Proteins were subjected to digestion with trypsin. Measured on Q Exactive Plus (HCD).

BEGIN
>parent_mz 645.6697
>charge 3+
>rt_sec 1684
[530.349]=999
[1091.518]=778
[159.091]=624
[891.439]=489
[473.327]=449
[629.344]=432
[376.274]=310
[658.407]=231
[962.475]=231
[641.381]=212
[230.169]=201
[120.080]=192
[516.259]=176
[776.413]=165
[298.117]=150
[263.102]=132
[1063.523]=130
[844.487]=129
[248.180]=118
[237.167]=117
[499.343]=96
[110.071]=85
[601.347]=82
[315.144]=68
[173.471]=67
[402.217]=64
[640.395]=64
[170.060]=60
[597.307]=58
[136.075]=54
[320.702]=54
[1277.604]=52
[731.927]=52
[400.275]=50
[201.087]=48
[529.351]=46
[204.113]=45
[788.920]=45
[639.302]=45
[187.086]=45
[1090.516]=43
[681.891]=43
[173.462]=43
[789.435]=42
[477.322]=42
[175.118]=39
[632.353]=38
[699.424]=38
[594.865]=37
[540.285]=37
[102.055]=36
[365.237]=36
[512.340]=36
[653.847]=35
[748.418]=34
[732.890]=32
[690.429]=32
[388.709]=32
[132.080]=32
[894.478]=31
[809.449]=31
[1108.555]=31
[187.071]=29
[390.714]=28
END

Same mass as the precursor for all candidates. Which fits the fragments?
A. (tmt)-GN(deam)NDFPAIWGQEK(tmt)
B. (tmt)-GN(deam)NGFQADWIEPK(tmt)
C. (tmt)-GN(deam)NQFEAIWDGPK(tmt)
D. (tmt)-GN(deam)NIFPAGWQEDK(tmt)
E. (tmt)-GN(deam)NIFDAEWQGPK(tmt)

Option E: (tmt)-GN(deam)NIFDAEWQGPK(tmt).

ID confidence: 95%
Ion assignments: 102.055 [Imm-E]; 120.080 [Imm-F]; 159.091 [Imm-W]; 187.071 [internal DA]; 201.087 [internal AE]; 230.169 [intact tag]; 237.167 [y2(2+)]; 263.102 [internal FD]; 315.144 [internal WQ]; 376.274 [y1]; 402.217 [b2]; 473.327 [y2]; 512.340 [y3-18]; 516.259 [b3]; 530.349 [y3]; 601.347 [a4]; 629.344 [b4]; 640.395 [y4-18]; 641.381 [y4-17]; 658.407 [y4]; 748.418 [a5]; 776.413 [b5]; 844.487 [y5]; 891.439 [b6]; 962.475 [b7]; 1063.523 [a8]; 1091.518 [b8]; 1277.604 [b9]